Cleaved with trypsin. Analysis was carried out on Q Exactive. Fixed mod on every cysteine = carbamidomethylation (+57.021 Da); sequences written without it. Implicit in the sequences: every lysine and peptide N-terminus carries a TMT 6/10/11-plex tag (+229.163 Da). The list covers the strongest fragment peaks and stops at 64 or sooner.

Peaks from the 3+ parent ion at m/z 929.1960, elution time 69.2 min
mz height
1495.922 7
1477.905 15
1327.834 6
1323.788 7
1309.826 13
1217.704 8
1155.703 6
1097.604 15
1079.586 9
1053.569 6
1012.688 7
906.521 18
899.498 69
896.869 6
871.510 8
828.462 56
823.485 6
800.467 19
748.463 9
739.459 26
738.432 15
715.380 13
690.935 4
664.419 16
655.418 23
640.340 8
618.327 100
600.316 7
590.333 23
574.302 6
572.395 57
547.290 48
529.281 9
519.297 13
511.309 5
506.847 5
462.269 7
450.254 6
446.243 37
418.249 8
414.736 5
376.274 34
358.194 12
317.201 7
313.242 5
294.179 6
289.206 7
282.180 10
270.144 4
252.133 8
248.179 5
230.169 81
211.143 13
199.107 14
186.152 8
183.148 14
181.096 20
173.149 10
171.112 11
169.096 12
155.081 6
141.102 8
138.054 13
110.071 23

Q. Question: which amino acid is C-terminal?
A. Lysine, K.

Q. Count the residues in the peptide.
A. Peptide length = 20 residues.

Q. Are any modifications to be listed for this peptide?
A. Yes, phosphorylation on T17.

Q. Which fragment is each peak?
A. {"b4": 618.33, "tag ion": 230.17, "b7": 899.50, "y3": 572.40, "b6": 828.46, "b3": 547.29, "b2": 446.24, "y1": 376.27, "y10-H3PO4++": 739.46, "y8-H3PO4++": 655.42, "a4": 590.33, "internal-PT-H2O": 181.10, "a6": 800.47, "y10-H3PO4": 1477.91, "b9": 1097.60, "internal-PT": 199.11, "internal-PL-CO": 183.15, "y8-H3PO4": 1309.83, "b5": 715.38, "internal-PL": 211.14, "a3": 519.30, "internal-AP": 169.10, "internal-PT-CO": 171.11, "internal-APL": 282.18, "b3-H2O": 529.28, "b9-H2O": 1079.59, "internal-TAP-H2O": 252.13, "a7": 871.51, "internal-AP-CO": 141.10, "a2": 418.25, "b4-H2O": 600.32, "a1": 289.21, "b1": 317.20, "y5-H3PO4": 1012.69, "internal-PAPAEK": 823.49, "y5-H3PO4++": 506.85, "y9-H3PO4++": 690.94, "internal-TAP": 270.14}

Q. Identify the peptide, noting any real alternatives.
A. SETAPLAPTIPAPAEKT[Phospho]PVK [very strong]

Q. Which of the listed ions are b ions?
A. b1, b2, b3, b4, b5, b6, b7 and b9.

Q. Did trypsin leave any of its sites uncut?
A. Total missed: 1 (after K16).